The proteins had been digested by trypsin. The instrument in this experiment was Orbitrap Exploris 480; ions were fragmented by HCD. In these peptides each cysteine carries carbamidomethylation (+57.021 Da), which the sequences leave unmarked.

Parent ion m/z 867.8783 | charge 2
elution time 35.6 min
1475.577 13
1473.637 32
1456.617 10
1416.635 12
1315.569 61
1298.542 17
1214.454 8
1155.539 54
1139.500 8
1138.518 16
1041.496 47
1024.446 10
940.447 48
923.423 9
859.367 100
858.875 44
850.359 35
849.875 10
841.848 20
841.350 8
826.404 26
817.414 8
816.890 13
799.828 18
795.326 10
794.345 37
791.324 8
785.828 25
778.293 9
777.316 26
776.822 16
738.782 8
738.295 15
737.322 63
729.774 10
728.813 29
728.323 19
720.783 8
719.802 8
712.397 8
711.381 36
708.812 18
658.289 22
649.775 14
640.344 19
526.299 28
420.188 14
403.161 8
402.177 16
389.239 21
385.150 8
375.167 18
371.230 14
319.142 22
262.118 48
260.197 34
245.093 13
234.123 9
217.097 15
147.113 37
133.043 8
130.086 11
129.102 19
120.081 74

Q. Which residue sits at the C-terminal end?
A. Residue: lysine (K).

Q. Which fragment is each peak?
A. 147.113 y1+ +K, 260.197 y2+ +I, 389.239 y3+ +E, 526.299 y4+ +H, 640.344 y5+ +N, 711.381 y6+ +A, 826.404 y7+ +D, 940.447 y8+ +N, 1041.496 y9+ +T, 1155.539 y10+ +N, 1315.569 y11+ +C, 658.289 y11++, 708.812 y12++ +T, 1473.637 y13+ +G, 737.322 y13++, 794.345 y14++ +N, 262.118 b2+ +FN, 319.142 b3+ +G, 420.188 b4+ +T, 129.102 y1-H2O+, 130.086 y1-NH3+, 371.230 y3-H2O+, 923.423 y8-NH3+, 1138.518 y10-NH3+, 1298.542 y11-NH3+, 649.775 y11-NH3++, 1456.617 y13-NH3+, 728.323 y13-H2O++, 728.813 y13-NH3++, 245.093 b2-NH3+, 402.177 b4-H2O+, 403.161 b4-NH3+, 729.774 b13-NH3++, 785.828 b14-H2O++, 234.123 a2+, 858.875 precursor-H2O++, 859.367 precursor-NH3++, 120.081 imm(F), 133.043 imm(C(cam))

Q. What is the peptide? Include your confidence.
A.
  FNGTCNTNDANHEIK: 99%

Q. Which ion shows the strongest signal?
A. m/z 859.367: precursor-NH3++, the whole peptide after loss of ammonia.

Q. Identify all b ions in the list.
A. b2, b3 and b4.

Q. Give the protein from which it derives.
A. Polymer-forming cytoskeletal protein (DWX27_11720, A0AAQ0LNF5, Bacteroides intestinalis), residues 109 to 123; the same sequence is also encoded elsewhere (other genes: 1).